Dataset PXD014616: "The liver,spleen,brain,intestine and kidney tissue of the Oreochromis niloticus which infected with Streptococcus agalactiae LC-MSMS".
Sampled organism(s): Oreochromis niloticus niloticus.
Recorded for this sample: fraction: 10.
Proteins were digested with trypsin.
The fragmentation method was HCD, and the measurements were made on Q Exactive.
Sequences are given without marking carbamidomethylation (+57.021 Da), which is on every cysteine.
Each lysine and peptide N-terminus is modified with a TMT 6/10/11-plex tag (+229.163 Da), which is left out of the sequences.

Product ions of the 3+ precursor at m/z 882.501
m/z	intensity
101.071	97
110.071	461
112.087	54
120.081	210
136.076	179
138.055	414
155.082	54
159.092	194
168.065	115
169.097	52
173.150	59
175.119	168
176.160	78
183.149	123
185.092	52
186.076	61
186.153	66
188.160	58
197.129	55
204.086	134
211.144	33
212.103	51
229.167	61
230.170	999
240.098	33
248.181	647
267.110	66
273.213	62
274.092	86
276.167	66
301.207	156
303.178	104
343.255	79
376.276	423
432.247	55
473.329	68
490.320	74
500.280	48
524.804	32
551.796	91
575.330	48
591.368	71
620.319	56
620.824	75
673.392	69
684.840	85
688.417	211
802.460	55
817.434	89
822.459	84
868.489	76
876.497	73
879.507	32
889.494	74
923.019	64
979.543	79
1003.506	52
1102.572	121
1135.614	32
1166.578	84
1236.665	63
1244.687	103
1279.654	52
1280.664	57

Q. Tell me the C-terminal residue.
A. Residue: lysine (K).

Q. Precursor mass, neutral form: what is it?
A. M = (m/z − 1.00728) × 3 = 2644.481 Da.

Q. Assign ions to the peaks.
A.
ion	m/z
y1+ +K	376.276
y2+ +N	490.320
y3+ +T	591.368
y4+ +P	688.417
y5+ +N	802.460
y6+ +S	889.494
b1+ +A	301.207
b2+ +M	432.247
b8++	551.796
b13++	822.459
b16++ +LSN	979.543
b19++ +PTN	1135.614
a1+	273.213
prec-H2O+++	876.497
imm R-NH3	112.087
imm F	120.081
cleaved tag	230.170

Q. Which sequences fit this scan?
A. AMGTLNERPIIFALSNPTNK
Reliability: almost certain, 99%
Other contenders: none found

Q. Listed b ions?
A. b1, b2, b8, b13, b16 and b19.

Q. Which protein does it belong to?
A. Malic enzyme (ME2, A0A669BWC1), residues 415 to 434.

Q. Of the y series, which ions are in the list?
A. y1, y2, y3, y4, y5 and y6.

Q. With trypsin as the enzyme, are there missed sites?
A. No site was missed.